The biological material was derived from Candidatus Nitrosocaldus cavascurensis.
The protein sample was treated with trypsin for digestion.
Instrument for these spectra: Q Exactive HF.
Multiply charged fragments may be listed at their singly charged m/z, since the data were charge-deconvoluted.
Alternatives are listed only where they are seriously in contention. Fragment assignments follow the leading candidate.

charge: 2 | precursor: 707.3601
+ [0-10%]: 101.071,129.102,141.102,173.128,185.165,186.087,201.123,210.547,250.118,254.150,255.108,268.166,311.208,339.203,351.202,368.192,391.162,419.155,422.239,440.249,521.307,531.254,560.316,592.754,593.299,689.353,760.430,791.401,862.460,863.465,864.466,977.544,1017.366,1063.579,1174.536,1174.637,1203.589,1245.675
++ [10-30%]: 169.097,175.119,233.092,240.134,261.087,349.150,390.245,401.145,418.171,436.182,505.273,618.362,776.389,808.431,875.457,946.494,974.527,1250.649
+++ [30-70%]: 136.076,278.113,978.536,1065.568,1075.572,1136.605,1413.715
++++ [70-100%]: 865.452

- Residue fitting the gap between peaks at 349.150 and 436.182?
  The gap amounts to 87.032; the matching residue is serine (S) at residue mass 87.032.

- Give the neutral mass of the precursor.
  It is 1412.706 Da, since (m/z − 1.00728) × 2 gives that value.

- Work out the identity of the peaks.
  136.076 -> imm Y, 173.128 -> int(SI-CO), 175.119 -> y1, 186.087 -> int(NA), 201.123 -> int(SI), 250.118 -> a2, 261.087 -> b2-NH3, 278.113 -> b2, 349.150 -> b3, 390.245 -> y3, 418.171 -> b4-H2O, 419.155 -> b4-NH3, 436.182 -> b4, 505.273 -> y4, 531.254 -> b5-H2O, 618.362 -> y5, 791.401 -> y6-NH3, 808.431 -> y6, 865.452 -> y7, 978.536 -> y8, 1065.568 -> y9, 1136.605 -> y10, 1250.649 -> y11, 1413.715 -> prec

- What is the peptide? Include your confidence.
  * YNASIGW(kyn)IDSKR (prob. 0.90)

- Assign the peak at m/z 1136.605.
  The signal at m/z 1136.605 is annotated y10: the last 10 residues (ASIGWIDSKR), charge 1+.

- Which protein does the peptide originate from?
  Peptide/opine/nickel ABC uptake transporter, substrate-binding protein (NCAV_0776, A0A2K5AQR5), residues 639 to 650.

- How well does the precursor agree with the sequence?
  The computed m/z is 707.3597; the error is therefore +0.6 ppm.